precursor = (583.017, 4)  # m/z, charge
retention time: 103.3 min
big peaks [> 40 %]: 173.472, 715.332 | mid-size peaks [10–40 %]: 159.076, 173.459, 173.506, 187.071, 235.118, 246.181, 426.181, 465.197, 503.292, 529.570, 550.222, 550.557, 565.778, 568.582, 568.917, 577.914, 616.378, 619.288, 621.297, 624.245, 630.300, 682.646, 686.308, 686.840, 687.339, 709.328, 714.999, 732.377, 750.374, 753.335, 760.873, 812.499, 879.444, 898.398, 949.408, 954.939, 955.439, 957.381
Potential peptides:
#1 ADPHLC(cm)DFLENHFLDEEVK (near certain, 99%)
Modified residues: carboxymethylation on C6
Molecular formula: C103H149N25O35S
Calculated mass: 2328.0369 Da
Explained intensity: 56%
Backbone bonds with an ion: 12 of 18
Precursor neutral mass: 2328.039 Da
Residues the ladder does not order: C6-F8, N11-H12, D15-E17, V18-K19
Fragment assignments:
- y17+++ 13C, 715.332
- y17+++, 714.999
- y15++ 13C, 955.439
- b2+, 187.071
- y16+++, 682.646
- y18+++, 753.335
- y15++, 954.939
- internal-PHLC(cm)D, 624.245
- y2+, 246.181
- y11++ 13C, 687.339
- a2+, 159.076
- y7+, 879.444
- y6+, 732.377
- y11++, 686.840
- y10++, 630.300
- y14++, 898.398
- y10-H2O++, 621.297
- y9++, 565.778
- y5+, 619.288
- b8+, 957.381

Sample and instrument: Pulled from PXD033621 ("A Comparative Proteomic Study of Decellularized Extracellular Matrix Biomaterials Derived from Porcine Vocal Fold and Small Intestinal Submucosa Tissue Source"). Organism of origin: Sus scrofa. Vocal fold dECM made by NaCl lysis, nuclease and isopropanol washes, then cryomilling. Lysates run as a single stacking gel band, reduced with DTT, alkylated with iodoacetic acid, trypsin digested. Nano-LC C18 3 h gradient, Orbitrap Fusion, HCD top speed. Sample details: material: vocal fold; treatment: decellularized. Digestion of the proteins employed trypsin. The instrument was Orbitrap Fusion.